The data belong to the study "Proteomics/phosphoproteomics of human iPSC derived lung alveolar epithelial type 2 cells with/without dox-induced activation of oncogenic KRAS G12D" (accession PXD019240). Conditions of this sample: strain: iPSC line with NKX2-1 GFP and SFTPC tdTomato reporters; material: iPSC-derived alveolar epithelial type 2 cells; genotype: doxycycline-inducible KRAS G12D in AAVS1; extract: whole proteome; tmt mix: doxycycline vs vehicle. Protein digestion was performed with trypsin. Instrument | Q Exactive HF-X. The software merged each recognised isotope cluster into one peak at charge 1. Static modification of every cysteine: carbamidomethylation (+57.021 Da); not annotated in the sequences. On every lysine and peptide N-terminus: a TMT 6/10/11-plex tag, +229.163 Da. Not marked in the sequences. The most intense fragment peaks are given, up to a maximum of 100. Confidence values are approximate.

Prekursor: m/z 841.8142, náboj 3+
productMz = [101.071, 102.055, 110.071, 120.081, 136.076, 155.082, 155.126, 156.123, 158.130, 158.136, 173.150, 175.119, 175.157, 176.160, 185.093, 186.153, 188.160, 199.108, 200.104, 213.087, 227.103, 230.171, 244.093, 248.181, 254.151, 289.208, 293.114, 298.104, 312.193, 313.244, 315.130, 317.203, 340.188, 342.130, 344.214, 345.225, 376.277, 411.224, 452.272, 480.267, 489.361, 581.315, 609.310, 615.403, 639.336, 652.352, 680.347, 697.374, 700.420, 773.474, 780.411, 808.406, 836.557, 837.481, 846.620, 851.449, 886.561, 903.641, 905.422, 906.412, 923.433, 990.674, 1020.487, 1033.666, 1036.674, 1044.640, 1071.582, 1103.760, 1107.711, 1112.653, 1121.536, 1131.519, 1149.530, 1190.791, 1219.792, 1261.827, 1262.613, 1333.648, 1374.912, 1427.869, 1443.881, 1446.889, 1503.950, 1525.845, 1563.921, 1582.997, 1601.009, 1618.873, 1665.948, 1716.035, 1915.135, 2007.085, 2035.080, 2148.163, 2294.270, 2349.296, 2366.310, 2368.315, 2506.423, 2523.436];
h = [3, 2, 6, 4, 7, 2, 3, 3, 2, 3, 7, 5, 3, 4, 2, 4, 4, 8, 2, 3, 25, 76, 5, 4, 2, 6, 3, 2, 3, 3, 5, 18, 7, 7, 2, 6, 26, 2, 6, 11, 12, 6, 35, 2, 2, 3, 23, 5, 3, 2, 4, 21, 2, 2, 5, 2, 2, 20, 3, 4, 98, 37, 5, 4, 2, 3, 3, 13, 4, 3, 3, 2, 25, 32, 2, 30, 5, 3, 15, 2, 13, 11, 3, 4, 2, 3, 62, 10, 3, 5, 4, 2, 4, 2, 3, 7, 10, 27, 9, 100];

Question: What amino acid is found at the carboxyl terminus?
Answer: That is lysine (K).

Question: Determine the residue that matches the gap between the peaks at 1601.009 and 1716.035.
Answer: They sit 115.026 apart, and that matches aspartate (D) (residue mass 115.027).

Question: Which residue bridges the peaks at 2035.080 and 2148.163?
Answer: The two peaks differ by 113.083; this matches leucine or isoleucine (L/I), residue mass 113.084.

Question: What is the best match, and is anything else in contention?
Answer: {"SYEAQDPEIASLSGKLK": 0.99}

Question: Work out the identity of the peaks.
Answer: 376.277 [y(1)] | 489.361 [y(2)] | 846.620 [y(3)] | 903.641 [y(4)] | 990.674 [y(5)] | 1103.760 [y(6)] | 1190.791 [y(7)] | 1261.827 [y(8)] | 1374.912 [y(9)] | 1503.950 [y(10)] | 1601.009 [y(11)] | 1716.035 [y(12)] | 1915.135 [y(14)] | 317.203 [b(1)] | 480.267 [b(2)] | 609.310 [b(3)] | 680.347 [b(4)] | 808.406 [b(5)] | 923.433 [b(6)] | 1020.487 [b(7)] | 1149.530 [b(8)] | 1262.613 [b(9)] | 1333.648 [b(10)] | 2035.080 [b(15)] | 2148.163 [b(16)] | 1582.997 [y(11)-H2O] | 905.422 [b(6)-H2O] | 906.412 [b(6)-NH3] | 1131.519 [b(8)-H2O] | 289.208 [a(1)] | 452.272 [a(2)] | 581.315 [a(3)] | 652.352 [a(4)] | 780.411 [a(5)] | 1121.536 [a(8)] | 2007.085 [a(15)] | 2523.436 [precursor] | 185.093 [internal DP-CO] | 199.108 [internal PE-CO] | 200.104 [internal AQ] | 213.087 [internal DP] | 227.103 [internal PE] | 244.093 [internal QD] | 293.114 [internal YE] | 315.130 [internal AQD] | 340.188 [internal PEI] | 342.130 [internal DPE] | 411.224 [internal PEIA] | 615.403 [internal LSGK] | 101.071 [Imm-Q] | 102.055 [Imm-E] | 136.076 [Imm-Y] | 230.171 [whole tag]

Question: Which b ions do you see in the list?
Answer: b1, b2, b3, b4, b5, b6, b7, b8, b9, b10, b15 and b16.

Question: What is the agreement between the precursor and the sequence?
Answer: Calculated m/z: 841.8140; error: +0.3 ppm.